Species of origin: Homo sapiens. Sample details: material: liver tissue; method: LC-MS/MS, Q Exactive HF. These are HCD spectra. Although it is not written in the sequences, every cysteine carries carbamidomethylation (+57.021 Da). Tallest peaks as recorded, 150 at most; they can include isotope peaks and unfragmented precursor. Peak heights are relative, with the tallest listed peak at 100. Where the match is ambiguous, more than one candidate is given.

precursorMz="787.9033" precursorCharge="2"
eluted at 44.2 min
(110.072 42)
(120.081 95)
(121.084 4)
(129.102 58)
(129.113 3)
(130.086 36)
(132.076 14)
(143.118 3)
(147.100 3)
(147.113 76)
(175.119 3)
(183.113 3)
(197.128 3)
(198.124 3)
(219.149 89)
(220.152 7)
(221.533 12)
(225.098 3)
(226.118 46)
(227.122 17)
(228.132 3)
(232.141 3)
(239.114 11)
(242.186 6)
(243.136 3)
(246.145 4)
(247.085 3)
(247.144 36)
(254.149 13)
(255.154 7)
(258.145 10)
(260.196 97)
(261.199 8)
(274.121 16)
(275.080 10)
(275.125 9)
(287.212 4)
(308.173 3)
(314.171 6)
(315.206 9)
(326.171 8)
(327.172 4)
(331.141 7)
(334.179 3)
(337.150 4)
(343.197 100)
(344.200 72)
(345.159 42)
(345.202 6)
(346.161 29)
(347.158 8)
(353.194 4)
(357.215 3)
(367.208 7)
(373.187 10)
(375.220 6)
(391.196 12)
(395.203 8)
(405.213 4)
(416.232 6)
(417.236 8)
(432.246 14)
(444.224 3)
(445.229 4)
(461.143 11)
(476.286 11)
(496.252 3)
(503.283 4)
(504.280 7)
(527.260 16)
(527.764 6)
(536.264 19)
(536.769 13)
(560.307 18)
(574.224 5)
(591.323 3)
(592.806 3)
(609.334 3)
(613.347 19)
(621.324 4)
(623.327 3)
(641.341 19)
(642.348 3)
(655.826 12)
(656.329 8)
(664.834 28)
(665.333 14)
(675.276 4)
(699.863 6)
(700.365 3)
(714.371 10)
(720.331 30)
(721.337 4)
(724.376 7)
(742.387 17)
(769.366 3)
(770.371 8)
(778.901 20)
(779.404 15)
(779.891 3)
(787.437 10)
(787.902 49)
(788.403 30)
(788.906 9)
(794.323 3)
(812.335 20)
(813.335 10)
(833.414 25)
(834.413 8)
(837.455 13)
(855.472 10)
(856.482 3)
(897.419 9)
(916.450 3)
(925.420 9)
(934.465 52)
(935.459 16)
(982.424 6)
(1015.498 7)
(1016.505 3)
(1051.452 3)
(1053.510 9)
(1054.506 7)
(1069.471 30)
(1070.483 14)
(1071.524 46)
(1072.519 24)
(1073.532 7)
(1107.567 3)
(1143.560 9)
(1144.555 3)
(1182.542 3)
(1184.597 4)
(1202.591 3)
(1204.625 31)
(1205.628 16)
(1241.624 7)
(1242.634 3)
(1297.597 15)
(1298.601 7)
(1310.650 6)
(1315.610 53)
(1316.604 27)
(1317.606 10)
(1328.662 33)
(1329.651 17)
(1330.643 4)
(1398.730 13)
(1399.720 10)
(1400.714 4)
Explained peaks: y1 (147.113), y2 (260.196), y3 (375.220), y4 (432.246), y5 (503.283), y6 (560.307), y7 (720.331), y8 (833.414), y9 (934.465), y10 (1071.524), y10^2 (536.264), y11 (1184.597), y11^2 (592.806), y12 (1241.624), y12^2 (621.324), y13 (1328.662), y13^2 (664.834), y14^2 (714.371), b2 (247.144), b3 (334.179), b4 (391.196), b5 (504.280), b6 (641.341), b7 (742.387), b8 (855.472), b9 (1015.498), b11 (1143.560), b13 (1315.610), y1-H2O (129.102), y1-NH3 (130.086), y2-H2O (242.186), y3-H2O (357.215), y9-H2O (916.450), y10-H2O (1053.510), y10-H2O^2 (527.260), y13-H2O (1310.650), y13-H2O^2 (655.826), b4-H2O (373.187), b6-H2O (623.327), b7-H2O (724.376), b8-H2O (837.455), b13-H2O (1297.597), a2 (219.149), a5 (476.286), a6 (613.347), precursor-H2O^2 (778.901), precursor^2 (787.902), internal-HT (239.114), internal-SGL (258.145), internal-LC (274.121), internal-GLH (308.173), internal-LCG (331.141), internal-SGLH (395.203), H immonium (110.072), F immonium (120.081), F immonium 13C (121.084), a2 13C (220.152), y2 13C (261.199), y10-H2O^2 13C (527.764), y10^2 13C (536.769), b6 13C (642.348), y13-H2O^2 13C (656.329), y13^2 13C (665.333), y7 13C (721.337), precursor-H2O^2 13C (779.404), precursor^2 13C (788.403), precursor^2 13C2 (788.906), y8 13C (834.413), b8 13C (856.482), b9 13C (1016.505), y10-H2O 13C (1054.506), y10 13C (1072.519), y10 13C2 (1073.532), b11 13C (1144.555), y12 13C (1242.634), b13-H2O 13C (1298.601), b13 13C (1316.604), b13 13C2 (1317.606)
Match: FVSGLHTLCGAGDIK [99%]
Modifications: only the fixed ones; Elemental formula: C69H111N19O21S; Precursor mass error: -0.1 ppm; Backbone bonds with an ion: 14 of 14; Protein's organism: Homo sapiens; Observed mass: 1573.792 Da